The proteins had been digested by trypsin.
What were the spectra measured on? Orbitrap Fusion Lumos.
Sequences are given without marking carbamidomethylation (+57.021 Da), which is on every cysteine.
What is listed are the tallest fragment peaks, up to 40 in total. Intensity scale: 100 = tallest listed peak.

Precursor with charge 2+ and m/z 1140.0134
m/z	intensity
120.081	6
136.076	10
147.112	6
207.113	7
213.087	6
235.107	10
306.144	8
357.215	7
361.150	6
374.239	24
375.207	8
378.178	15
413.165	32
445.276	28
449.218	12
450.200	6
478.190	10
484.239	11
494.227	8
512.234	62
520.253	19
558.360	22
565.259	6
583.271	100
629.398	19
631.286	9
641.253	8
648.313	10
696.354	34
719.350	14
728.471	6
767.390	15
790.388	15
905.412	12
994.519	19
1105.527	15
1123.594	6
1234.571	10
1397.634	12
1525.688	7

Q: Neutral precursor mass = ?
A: Take the m/z, subtract 1.00728, multiply what remains by 2, and you get 2278.012 Da.

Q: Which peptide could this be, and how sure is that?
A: GDSFAYIQYESLDAAQAACAK
Probability: 99%
Alternative assignments: none

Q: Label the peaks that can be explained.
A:
* 120.081 = Imm-F
* 136.076 = Imm-Y
* 147.112 = y1
* 306.144 = SFA internal
* 361.150 = y3-NH3
* 378.178 = y3
* 449.218 = y4
* 450.200 = a5
* 478.190 = b5
* 520.253 = y5
* 631.286 = y6-NH3
* 641.253 = b6
* 648.313 = y6
* 719.350 = y7
* 790.388 = y8
* 905.412 = y9
* 1105.527 = y11
* 1234.571 = y12
* 1397.634 = y13
* 1525.688 = y14

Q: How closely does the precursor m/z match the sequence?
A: The theoretical m/z is 1140.0179, which gives an error of -3.9 ppm.

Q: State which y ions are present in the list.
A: y1, y3, y4, y5, y6, y7, y8, y9, y11, y12, y13 and y14.